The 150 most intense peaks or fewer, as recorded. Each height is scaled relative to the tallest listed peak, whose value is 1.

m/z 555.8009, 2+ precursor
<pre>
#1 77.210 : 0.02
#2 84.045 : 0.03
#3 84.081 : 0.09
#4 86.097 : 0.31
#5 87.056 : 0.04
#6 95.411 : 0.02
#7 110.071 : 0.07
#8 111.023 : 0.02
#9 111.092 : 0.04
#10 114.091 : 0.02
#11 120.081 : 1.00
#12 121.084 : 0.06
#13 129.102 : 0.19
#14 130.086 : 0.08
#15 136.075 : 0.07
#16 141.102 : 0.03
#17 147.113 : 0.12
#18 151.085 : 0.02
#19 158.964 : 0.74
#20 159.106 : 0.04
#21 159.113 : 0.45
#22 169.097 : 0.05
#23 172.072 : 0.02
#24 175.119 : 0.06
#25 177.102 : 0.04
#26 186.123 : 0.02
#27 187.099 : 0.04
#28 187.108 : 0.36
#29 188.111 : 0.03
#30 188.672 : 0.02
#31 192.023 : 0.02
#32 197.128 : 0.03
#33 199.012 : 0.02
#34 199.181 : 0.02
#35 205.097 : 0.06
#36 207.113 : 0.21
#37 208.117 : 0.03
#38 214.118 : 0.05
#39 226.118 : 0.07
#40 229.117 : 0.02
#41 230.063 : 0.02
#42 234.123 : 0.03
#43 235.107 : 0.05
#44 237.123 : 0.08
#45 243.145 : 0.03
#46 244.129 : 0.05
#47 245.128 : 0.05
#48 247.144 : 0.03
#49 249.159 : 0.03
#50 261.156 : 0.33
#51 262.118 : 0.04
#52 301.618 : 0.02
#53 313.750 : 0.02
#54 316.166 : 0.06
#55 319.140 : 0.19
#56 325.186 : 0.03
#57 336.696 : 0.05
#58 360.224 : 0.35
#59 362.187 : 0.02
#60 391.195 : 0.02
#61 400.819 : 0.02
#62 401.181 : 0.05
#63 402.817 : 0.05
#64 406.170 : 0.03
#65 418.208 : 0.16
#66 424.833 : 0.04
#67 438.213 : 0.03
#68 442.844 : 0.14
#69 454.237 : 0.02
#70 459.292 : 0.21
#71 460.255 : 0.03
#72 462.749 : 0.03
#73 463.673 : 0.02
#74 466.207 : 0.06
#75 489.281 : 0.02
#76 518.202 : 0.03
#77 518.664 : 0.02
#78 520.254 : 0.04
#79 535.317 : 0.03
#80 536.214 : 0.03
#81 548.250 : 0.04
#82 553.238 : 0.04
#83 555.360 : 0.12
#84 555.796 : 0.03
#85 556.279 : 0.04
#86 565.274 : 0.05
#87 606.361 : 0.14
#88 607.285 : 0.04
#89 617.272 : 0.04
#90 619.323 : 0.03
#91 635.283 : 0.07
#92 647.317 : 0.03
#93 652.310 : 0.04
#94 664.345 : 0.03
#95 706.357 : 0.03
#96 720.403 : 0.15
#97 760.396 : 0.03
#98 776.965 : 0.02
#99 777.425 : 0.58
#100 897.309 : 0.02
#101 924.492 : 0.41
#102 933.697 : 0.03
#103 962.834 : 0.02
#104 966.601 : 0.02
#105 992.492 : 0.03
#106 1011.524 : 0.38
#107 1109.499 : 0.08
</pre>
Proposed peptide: VSFGNFVVNK - 99%
PTMs: none | Error: +0.3 ppm | Matched intensity: 66% | Bonds covered: 9 of 9 | From protein: Proteasome subunit beta (psmB1, A0A060HGL0) | Residues: 28-37 | Taxon: Nitrososphaera viennensis | Precursor neutral mass: 1109.587 Da | Order not shown by the fragments: none
Annotated peaks:
mz,ion
147.113,y(1)
261.156,y(2)
360.224,y(3)
459.292,y(4)
606.361,y(5)
720.403,y(6)
777.425,y(7)
924.492,y(8)
462.749,y(8)^2
1011.524,y(9)
187.108,b(2)
391.195,b(4)
652.310,b(6)
129.102,y(1)-H2O
130.086,y(1)-NH3
243.145,y(2)-H2O
244.129,y(2)-NH3
760.396,y(7)-NH3
454.237,y(8)-NH3^2
169.097,b(2)-H2O
316.166,b(3)-H2O
635.283,b(6)-NH3
159.113,a(2)
555.796,p^2
172.072,internal-GN
177.102,internal-FG-CO
186.123,internal-VN-CO
205.097,internal-FG
207.113,internal-SF-CO
214.118,internal-VN
234.123,internal-NF-CO
235.107,internal-SF
247.144,internal-FV
262.118,internal-NF
319.140,internal-FGN
406.170,internal-SFGN
418.208,internal-GNFV
460.255,internal-NFVV
466.207,internal-FGNF
84.081,K-NH3 immonium
87.056,N immonium
120.081,F immonium
121.084,F immonium 13C
188.111,b(2) 13C
208.117,internal-SF-CO 13C

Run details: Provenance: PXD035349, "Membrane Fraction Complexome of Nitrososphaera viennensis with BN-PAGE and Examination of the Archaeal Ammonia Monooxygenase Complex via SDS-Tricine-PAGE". Source species: Nitrososphaera viennensis EN76. Membrane fractions were isolated by ultracentrifugation, solubilised with DDM and separated by 3-12% BN-PAGE or 15% SDS-Tricine-PAGE. Gel bands were reduced, alkylated and digested with trypsin, chymotrypsin or GluC, then desalted on C18 StageTips. Analysis by nanoLC-MS/MS on a Q Exactive HF-X with HCD. Sample conditions: strain: EN76; material: membrane fraction; medium: freshwater medium with ammonium chloride and pyruvate; setting: continuous bioreactor culture; extract: n-dodecyl-beta-D-maltoside solubilised membrane proteins, gel bands. Enzymatic digestion was performed using trypsin. Note that fragments of known charge are reported as if singly charged.